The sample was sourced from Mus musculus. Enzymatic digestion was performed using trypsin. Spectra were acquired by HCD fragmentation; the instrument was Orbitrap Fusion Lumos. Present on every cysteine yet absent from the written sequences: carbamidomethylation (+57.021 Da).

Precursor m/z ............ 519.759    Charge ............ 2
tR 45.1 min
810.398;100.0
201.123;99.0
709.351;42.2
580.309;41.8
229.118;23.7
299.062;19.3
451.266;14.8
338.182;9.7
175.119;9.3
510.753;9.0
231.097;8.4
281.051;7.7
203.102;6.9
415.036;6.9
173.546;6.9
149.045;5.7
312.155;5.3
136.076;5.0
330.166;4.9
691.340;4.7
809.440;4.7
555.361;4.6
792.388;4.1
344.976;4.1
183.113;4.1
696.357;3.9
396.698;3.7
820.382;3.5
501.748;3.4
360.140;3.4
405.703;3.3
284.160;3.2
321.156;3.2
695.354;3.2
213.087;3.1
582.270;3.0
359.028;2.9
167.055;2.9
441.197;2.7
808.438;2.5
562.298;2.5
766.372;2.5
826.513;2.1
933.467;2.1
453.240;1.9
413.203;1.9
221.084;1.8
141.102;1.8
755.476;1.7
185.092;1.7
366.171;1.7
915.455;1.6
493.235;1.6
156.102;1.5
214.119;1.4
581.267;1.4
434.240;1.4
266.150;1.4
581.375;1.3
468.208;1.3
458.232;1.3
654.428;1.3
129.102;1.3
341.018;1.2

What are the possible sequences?
DLTEELYR [99%]

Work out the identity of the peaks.
ion	m/z
imm. Y	136.076
y1	175.119
a2	201.123
int. TE-CO	203.102
int. TE-H2O	213.087
b2	229.118
int. TE	231.097
b3-H2O	312.155
y2-NH3	321.156
b3	330.166
y2	338.182
int. TEE	360.140
y6-H2O 2+	396.698
y6 2+	405.703
y3-NH3	434.240
b4-H2O	441.197
y3	451.266
y7-H2O 2+	453.240
p-H2O 2+	510.753
y4-H2O	562.298
y4	580.309
y5-H2O	691.340
y5	709.351
y6-H2O	792.388
y6	810.398

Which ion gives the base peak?
The peak at m/z 810.398 comes from y6, that is, the last 6 residues (TEELYR), charge 1+.